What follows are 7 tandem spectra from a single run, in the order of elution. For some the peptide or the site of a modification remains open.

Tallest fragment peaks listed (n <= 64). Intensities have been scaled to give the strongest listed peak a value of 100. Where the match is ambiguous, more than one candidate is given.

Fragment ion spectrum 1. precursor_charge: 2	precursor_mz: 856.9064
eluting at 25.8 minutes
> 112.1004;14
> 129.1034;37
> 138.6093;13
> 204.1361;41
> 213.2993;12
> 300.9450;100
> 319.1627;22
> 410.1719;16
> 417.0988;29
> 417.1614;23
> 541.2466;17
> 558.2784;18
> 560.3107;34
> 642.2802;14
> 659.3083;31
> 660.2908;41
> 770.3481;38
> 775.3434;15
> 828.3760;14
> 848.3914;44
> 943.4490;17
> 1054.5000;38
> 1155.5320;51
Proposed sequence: KSNNNPNGLNPEDN(+0.98)GK - weak; KSNNNPN(+0.98)GLNPEDNGK - weak
Fragment annotation under the best match: 129.1034 (y1-H2O), 204.1361 (y2), 319.1627 (y3), 417.1614 (y4-NH3), 541.2466 (b5-NH3), 642.2802 (y6-H2O), 660.2908 (y6), 775.3434 (b15-NH3++), 848.3914 (precursor-NH3++), 1155.5320 (y11)

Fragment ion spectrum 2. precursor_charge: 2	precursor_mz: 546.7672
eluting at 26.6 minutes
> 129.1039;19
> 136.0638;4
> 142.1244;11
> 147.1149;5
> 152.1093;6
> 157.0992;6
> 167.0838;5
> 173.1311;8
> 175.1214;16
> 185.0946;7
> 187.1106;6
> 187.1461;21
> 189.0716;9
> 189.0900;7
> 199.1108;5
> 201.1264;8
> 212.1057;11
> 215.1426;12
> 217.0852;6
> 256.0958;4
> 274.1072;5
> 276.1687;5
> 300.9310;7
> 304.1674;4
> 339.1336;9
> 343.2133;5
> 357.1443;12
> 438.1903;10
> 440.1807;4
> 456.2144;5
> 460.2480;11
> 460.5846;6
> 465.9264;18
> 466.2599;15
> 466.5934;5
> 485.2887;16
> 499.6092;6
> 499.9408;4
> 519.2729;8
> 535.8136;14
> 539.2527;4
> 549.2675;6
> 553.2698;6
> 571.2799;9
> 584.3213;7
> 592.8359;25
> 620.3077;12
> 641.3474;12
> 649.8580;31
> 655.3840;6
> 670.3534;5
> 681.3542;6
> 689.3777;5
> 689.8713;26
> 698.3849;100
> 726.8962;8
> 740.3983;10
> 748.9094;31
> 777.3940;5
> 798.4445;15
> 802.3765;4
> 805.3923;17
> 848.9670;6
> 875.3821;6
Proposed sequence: MGVGQASGETR - strong
Modifications: none
Peptide ends: one end was not made by the enzyme
Fragment annotation: 175.1214 (y1), 189.0716 (b2), 276.1687 (y2), 549.2675 (y5), 620.3077 (y6), 805.3923 (y8)

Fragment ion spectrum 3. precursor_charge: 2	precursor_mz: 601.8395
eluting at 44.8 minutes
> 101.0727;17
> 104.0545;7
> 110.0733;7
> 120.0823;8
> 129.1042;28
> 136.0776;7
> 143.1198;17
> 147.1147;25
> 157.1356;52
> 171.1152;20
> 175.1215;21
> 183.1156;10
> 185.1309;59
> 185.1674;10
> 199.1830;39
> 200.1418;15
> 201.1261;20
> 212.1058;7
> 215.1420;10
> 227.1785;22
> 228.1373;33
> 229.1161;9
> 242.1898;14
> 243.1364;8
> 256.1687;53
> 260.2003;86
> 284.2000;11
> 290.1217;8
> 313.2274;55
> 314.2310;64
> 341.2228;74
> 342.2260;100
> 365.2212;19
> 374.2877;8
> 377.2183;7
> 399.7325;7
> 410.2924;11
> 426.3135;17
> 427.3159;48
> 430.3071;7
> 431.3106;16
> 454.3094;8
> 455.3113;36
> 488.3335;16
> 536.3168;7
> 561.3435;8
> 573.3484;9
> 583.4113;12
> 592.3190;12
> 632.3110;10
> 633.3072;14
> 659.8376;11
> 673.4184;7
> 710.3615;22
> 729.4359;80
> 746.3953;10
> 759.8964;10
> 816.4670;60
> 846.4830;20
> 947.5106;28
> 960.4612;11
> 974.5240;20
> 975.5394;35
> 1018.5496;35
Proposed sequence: ALAMSPAAITTR - very strong
Modifications: none
Peptide ends: one end was not made by the enzyme
Fragment annotation: 104.0545 (imm(M)), 157.1356 (a2), 175.1215 (y1), 185.1309 (b2), 256.1687 (b3), 290.1217 (int(AMS)), 365.2212 (y7++), 377.2183 (y3), 399.7325 (y8-H2O++), 561.3435 (y5), 729.4359 (y7), 816.4670 (y8), 947.5106 (y9), 1018.5496 (y10)

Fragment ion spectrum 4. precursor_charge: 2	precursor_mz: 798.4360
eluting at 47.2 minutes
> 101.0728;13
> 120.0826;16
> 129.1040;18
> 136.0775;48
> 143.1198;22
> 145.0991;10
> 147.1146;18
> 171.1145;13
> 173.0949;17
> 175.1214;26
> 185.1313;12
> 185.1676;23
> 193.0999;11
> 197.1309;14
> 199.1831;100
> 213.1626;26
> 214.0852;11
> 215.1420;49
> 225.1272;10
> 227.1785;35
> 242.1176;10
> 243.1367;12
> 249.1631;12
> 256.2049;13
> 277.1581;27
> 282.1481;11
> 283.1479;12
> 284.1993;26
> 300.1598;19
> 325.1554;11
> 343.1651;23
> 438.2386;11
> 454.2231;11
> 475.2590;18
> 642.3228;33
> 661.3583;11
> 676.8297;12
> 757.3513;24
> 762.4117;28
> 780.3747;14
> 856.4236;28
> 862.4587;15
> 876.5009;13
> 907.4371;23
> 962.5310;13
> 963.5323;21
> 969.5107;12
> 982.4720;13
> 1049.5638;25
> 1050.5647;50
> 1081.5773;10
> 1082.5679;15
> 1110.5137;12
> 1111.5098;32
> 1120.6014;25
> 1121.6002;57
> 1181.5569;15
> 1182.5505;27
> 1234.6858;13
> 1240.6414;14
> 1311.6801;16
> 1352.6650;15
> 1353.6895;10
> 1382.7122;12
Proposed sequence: ATSTLASSITSVGDGVK isolated at M+2 - very strong
Modifications: none
Fragment annotation: 129.1040 (y1-H2O), 145.0991 (a2), 147.1146 (y1), 173.0949 (b2), 242.1176 (b3-H2O), 343.1651 (b4-H2O), 475.2590 (y5), 661.3583 (y7), 762.4117 (y8), 962.5310 (y10), 963.5323 (y10 iso1), 1049.5638 (y11), 1050.5647 (y11 iso1), 1120.6014 (y12), 1121.6002 (y12 iso1)

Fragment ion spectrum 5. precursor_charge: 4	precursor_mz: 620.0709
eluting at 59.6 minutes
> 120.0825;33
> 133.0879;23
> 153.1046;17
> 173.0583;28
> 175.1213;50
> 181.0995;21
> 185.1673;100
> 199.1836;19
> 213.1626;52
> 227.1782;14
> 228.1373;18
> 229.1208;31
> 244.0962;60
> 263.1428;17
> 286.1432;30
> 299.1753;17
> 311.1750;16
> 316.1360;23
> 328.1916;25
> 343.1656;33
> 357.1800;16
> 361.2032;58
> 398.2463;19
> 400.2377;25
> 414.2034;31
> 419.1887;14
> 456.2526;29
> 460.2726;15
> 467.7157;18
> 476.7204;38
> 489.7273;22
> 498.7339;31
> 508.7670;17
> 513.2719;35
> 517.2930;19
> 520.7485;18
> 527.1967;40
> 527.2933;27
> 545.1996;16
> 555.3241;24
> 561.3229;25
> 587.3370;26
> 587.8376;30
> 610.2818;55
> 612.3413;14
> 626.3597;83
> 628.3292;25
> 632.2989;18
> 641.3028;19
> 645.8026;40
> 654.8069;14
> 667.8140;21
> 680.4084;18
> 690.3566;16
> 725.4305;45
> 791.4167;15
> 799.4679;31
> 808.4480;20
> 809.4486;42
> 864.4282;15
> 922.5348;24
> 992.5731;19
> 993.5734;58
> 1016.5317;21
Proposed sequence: VLDGAVAVLDGAAGVEPQTETVWR and an aluminium ion in place of three protons (+23.958 Da), position not fixed by the fragments - strong
Fragment annotation: 175.1213 (y1), 185.1673 (a2), 213.1626 (b2), 228.1373 (int(GAV)), 244.0962 (int(DGA)), 286.1432 (int(LDG)), 299.1753 (int(GAVA)), 328.1916 (b3), 343.1656 (int(DGAV)), 357.1800 (int(LDGA)), 361.2032 (y2), 456.2526 (b5), 460.2726 (y3), 508.7670 (y8++), 555.3241 (b6), 561.3229 (y4), 626.3597 (b7), 654.8069 (y11-NH3++), 725.4305 (b8), 791.4167 (y6), 1016.5317 (y8)

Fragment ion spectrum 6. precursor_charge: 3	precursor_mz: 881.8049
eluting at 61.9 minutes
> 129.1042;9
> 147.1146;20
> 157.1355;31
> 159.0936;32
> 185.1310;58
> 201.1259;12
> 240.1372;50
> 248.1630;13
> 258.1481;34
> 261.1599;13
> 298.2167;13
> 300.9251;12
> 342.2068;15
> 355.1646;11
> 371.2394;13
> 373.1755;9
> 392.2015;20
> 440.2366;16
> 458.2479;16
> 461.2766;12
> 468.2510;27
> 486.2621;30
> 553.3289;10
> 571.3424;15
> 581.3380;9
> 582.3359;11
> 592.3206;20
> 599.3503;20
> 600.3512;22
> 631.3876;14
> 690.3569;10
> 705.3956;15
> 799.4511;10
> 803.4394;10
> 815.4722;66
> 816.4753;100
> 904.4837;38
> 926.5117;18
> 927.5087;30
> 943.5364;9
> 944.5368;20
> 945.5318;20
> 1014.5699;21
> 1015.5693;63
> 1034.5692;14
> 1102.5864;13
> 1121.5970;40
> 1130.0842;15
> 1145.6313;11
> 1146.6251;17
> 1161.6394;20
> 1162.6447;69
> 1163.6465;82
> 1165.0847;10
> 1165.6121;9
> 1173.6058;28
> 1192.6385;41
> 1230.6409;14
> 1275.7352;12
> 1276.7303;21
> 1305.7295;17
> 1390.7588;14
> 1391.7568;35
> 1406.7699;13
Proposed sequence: LALSN(+0.98)DGISHFIQTQLSGEGLSNIK - weak; LALSNDGISHFIQ(+0.98)TQLSGEGLSNIK - very weak; LALSNDGISHFIQTQ(+0.98)LSGEGLSNIK - very weak
Fragment annotation under the best match: 129.1042 (y1-H2O), 147.1146 (y1), 157.1355 (a2), 185.1310 (b2), 298.2167 (b3), 461.2766 (y4), 631.3876 (y6), 690.3569 (b13-H2O++), 904.4837 (y9), 1130.0842 (y21++), 1145.6313 (y11), 1165.0847 (y22-NH3++), 1173.6058 (y22++)

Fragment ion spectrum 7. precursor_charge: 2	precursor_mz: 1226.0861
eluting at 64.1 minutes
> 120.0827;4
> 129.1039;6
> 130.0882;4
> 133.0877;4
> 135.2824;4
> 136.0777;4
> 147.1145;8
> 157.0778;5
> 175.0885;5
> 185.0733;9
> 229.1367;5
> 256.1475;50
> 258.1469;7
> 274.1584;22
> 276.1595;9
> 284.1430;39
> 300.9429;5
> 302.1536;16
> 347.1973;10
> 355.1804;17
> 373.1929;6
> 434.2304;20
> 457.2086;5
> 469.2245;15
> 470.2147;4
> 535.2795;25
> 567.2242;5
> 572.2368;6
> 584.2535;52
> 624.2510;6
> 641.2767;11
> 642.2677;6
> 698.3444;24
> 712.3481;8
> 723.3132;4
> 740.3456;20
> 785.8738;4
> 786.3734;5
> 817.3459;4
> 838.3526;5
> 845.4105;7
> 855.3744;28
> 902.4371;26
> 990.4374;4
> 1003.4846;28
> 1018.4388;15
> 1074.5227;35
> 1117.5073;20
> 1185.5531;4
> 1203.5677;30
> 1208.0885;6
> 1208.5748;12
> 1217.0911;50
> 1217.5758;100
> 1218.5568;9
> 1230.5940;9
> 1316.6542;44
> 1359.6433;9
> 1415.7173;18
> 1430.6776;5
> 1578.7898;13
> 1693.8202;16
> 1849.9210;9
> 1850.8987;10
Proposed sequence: W(+15.99)VANDGVDYVLEATGFYTSAEK - moderate
Fragment annotation: 120.0827 (imm(F)), 129.1039 (y1-H2O), 130.0882 (y1-NH3), 136.0777 (imm(Y)), 147.1145 (y1), 175.0885 (a1), 258.1469 (y2-H2O), 274.1584 (a2), 276.1595 (y2), 284.1430 (b2-H2O), 302.1536 (b2), 347.1973 (y3), 355.1804 (b3-H2O), 373.1929 (b3), 434.2304 (y4), 469.2245 (b4-H2O), 470.2147 (b4-NH3), 535.2795 (y5), 584.2535 (b5-H2O), 641.2767 (b6-H2O), 698.3444 (y6), 740.3456 (b7-H2O), 845.4105 (y7), 855.3744 (b8-H2O), 902.4371 (y8), 1003.4846 (y9), 1018.4388 (b9-H2O), 1074.5227 (y10), 1117.5073 (b10-H2O), 1185.5531 (y11-H2O), 1203.5677 (y11), 1217.0911 (precursor-H2O++), 1217.5758 (precursor-NH3++), 1230.5940 (b11-H2O), 1316.6542 (y12), 1359.6433 (b12-H2O), 1415.7173 (y13), 1430.6776 (b13-H2O), 1578.7898 (y14), 1693.8202 (y15), 1849.9210 (y17)

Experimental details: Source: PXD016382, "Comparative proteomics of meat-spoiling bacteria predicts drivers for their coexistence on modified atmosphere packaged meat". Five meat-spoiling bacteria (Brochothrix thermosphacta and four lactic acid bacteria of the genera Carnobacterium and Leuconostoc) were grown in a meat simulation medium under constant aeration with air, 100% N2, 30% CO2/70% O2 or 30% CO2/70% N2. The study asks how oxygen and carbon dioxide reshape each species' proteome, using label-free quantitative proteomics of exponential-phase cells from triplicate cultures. Sample conditions: material: bacterial cells; medium: meat simulation medium; time: exponential growth phase. Cleavage enzyme: trypsin. Data were collected with HCD fragmentation on Q Exactive HF-X.